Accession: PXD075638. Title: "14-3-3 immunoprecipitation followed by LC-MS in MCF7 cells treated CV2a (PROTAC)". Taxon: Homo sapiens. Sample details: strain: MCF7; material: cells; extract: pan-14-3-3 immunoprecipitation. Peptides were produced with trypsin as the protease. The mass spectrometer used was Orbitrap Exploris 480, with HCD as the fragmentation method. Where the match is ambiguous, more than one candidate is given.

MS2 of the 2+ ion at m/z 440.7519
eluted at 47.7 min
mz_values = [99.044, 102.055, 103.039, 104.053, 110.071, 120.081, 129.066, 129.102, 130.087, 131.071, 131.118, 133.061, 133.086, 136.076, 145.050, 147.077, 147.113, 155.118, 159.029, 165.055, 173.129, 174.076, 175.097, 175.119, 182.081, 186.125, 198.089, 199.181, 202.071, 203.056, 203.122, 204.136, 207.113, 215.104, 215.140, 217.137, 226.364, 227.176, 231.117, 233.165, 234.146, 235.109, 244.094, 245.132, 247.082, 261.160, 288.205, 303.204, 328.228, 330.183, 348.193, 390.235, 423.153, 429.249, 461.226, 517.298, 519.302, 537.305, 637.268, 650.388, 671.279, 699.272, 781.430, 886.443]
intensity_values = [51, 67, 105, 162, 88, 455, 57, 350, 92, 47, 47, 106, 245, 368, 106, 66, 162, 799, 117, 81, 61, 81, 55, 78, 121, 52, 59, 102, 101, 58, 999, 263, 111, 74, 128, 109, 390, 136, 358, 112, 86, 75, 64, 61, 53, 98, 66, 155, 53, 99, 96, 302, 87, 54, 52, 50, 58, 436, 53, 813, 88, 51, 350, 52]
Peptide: VMIFSVGK 99%
Modified residues: none
Calculated monoisotopic mass: 879.4888 Da
Bonds covered: 7 of 7
Taxon: Homo sapiens
Precursor neutral mass: 879.489 Da
Fragment matches: 104.053 (immonium M) | 120.081 (immonium F) | 129.102 (y1-18) | 130.087 (y1-17) | 147.113 (y1) | 186.125 (y2-18) | 203.122 (a2) | 204.136 (y2) | 207.113 (int. FS-28) | 217.137 (int. MI-28) | 231.117 (b2) | 233.165 (int. IF-28) | 235.109 (int. FS) | 245.132 (int. MI) | 261.160 (int. IF) | 303.204 (y3) | 330.183 (int. IFS-18) | 348.193 (int. IFS) | 390.235 (y4) | 537.305 (y5) | 650.388 (y6) | 781.430 (y7)